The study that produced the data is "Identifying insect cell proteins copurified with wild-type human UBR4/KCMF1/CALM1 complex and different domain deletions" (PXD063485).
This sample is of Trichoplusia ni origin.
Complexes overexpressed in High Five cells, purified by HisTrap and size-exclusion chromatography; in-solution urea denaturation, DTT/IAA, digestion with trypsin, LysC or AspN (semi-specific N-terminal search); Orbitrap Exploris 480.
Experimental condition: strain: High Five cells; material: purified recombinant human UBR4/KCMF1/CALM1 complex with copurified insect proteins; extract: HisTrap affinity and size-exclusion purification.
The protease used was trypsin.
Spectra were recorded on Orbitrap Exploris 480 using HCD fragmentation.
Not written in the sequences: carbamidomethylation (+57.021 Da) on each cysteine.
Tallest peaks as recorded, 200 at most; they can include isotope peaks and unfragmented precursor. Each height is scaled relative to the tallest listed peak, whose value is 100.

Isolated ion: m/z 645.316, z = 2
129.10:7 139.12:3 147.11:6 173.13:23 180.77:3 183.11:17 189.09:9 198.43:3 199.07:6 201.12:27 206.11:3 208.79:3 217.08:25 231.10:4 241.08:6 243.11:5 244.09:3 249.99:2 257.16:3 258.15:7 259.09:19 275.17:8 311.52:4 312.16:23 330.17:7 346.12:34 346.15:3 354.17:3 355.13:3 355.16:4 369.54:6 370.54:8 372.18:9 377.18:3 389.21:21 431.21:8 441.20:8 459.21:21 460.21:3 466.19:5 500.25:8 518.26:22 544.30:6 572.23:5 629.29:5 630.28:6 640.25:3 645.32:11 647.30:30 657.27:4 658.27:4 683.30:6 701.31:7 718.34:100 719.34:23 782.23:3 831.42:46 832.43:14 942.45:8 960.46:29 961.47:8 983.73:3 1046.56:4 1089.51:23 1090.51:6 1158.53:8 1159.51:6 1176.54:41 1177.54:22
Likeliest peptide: ISEEIAEENQK
Certainty: 0.99
Mods: none
Molecular formula: C53H88N14O23
Backbone bonds with an ion: 10 of 10
Species: Trichoplusia ni
Fragment matches:
718.34,y6
831.42,y7
1176.54,y10
346.12,internal-SEE
647.30,y5
960.46,y8
201.12,b2
217.08,internal-SE
312.16,b3-18
719.34,y6 13C
1089.51,y9
173.13,a2
1177.54,y10 13C
518.26,y4
389.21,y3
459.21,b4
259.09,internal-EE
183.11,b2-18
832.43,y7 13C
189.09,internal-SE-28
372.18,y3-17
942.45,y8-18
431.21,a4
275.17,y2
1158.53,y10-18
500.25,y4-18
441.20,b4-18
961.47,y8 13C
258.15,y2-17
701.31,y6-17
129.10,y1-18
330.17,b3
1159.51,y10-17
199.07,internal-SE-18
147.11,y1
1090.51,y9 13C
241.08,internal-EE-18
243.11,internal-NQ
629.29,y5-18
231.10,internal-EE-28
257.16,y2-18
460.21,b4 13C
244.09,internal-EN